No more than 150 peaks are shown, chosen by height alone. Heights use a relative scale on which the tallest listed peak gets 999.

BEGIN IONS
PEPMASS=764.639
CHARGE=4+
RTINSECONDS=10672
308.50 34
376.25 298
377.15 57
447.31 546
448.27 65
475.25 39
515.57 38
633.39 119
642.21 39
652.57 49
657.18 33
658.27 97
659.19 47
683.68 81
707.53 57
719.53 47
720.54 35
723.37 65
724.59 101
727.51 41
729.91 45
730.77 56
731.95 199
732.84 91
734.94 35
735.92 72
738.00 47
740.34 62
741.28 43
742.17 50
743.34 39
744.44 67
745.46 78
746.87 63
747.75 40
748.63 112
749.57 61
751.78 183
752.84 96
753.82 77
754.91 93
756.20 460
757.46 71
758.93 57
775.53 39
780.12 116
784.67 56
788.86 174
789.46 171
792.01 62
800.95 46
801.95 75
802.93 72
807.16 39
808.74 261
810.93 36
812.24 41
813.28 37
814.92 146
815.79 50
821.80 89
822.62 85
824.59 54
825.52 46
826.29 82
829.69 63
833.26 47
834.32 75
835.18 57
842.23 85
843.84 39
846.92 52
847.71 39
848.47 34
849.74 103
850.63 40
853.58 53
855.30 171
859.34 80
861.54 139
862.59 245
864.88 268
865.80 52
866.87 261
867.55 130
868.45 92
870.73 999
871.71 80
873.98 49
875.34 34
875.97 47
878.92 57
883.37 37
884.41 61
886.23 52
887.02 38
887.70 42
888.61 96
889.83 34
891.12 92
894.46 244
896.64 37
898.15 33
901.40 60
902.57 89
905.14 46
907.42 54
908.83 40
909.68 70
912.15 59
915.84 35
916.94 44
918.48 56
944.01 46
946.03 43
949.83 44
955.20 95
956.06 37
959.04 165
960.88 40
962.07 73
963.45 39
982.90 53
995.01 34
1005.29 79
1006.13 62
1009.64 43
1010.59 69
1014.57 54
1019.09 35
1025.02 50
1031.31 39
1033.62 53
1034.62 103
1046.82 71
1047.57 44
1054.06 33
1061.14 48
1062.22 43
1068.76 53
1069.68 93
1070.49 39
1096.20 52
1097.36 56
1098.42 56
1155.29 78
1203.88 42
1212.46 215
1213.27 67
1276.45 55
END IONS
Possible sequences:
1. SGPFGQLFRPDNFIFGQTGAGNNWAK[TMT6plex]: near certain, 99%
Modified residues: a TMT 6/10/11-plex tag on K26
Chemical formula: C138[13C]4H204N37[15N]O38
Matched intensity: 26%
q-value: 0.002
Protein match: Tubulin beta-6 chain (TUBB6, Q9BUF5)
Position in protein: 78-103
Order not fixed by the main ion series: S1-F8, R9-N12, F13-I14, T18-A20
Marked peaks:
376.25 y1
377.15 y1 isotope
447.31 y2
448.27 y2 isotope
633.39 y3
780.12 b14-H2O++
788.86 b14++
834.32 b8
861.54 y5
862.59 b15++
870.73 y14++
891.12 b16++
955.20 b17++
1069.68 b20++
1212.46 b23++

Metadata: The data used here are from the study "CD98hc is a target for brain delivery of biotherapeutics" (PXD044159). Sample species: Homo sapiens. The study engineers an Fc-based transport vehicle binding CD98hc (SLC3A2) to carry antibodies across the blood-brain barrier, and characterises its kinetics and biodistribution in knock-in mice and cynomolgus monkeys. These runs are TMT-multiplexed proteomics of isolated brain vessels (capillaries), likely used to profile membrane transporter targets such as CD98hc at the blood-brain barrier. The runs are two TMT sets, each split into 8 high-pH fractions. The proteins had been digested by trypsin. The instrument was Orbitrap Fusion, and the fragmentation method was CID. The fragment scans are low resolution (about ±0.5 m/z).